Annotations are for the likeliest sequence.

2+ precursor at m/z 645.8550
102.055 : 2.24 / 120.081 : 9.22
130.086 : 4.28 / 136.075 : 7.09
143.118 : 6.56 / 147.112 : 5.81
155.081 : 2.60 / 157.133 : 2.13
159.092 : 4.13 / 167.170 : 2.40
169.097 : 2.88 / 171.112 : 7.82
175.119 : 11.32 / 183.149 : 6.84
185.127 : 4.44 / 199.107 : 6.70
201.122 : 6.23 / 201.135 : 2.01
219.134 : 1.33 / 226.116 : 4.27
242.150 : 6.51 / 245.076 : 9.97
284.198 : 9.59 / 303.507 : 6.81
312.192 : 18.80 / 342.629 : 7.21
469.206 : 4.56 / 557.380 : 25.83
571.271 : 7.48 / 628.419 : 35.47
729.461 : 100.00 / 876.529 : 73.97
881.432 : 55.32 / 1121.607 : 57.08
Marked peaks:
102.055 imm. E
120.081 imm. F
143.118 a2
171.112 b2
175.119 y1
245.076 int. DE
557.380 y5
628.419 y6
729.461 y7
876.529 y8
Leading candidate: GLDEFTAGVLLR (99%)
Formula: C58H95N15O18
Monoisotopic mass: 1289.6980 Da
Precursor mass error: -1.9 ppm
Cleavages seen: 6 of 11
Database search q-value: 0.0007
Protein: Uncharacterized protein (CHLRE_06g278225v5, A0A2K3DP68)
Neutral mass: 1289.695 Da

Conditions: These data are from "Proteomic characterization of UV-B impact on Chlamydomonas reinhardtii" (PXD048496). Taxonomy: Chlamydomonas reinhardtii. Enzyme used for proteolysis: trypsin. Acquisition was done on Q Exactive HF.